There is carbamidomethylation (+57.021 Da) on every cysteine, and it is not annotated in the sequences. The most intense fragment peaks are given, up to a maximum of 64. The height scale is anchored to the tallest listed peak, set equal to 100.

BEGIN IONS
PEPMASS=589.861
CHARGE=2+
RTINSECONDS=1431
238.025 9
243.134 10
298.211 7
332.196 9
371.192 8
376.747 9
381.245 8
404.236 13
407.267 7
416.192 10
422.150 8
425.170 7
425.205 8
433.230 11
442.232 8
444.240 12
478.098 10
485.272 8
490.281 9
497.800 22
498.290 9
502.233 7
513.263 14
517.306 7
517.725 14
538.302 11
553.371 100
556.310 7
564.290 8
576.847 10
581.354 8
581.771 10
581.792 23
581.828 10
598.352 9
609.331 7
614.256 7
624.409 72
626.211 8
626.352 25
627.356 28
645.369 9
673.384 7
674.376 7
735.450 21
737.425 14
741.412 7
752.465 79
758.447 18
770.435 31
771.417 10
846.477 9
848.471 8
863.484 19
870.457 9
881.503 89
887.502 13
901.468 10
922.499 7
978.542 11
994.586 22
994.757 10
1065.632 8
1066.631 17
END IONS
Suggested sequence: IAIEQAPPVIK 99%
Bond coverage: 6 of 10
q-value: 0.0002
Precursor neutral mass: 1177.707 Da
Order not fixed by the main ion series: P7-K11
Assigned peaks: 553.371 [y5+]; 624.409 [y6+]; 752.465 [y7+]; 881.503 [y8+]; 994.586 [y9+]; 497.800 [y9++]; 1065.632 [y10+]; 298.211 [b3+]; 626.352 [b6+]; 735.450 [y7-NH3+]; 609.331 [b6-NH3+]; 598.352 [a6+]; 581.354 [precursor-NH3++]; 243.134 [internal IE]; 371.192 [internal IEQ]; 407.267 [internal PPVI]; 442.232 [internal AIEQ]

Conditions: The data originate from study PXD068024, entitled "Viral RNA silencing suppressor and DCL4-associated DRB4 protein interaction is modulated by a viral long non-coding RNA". Species of origin: Nicotiana benthamiana. Sample conditions: material: leaf; treatment: TurboID-EYFP-p14 (bait); extract: streptavidin enrichment of biotinylated proteins; dose: 200 µM biotin; time: 40 h post-infiltration plus 6 h biotin; method: timsTOF Pro 2, DDA. Digestion: trypsin.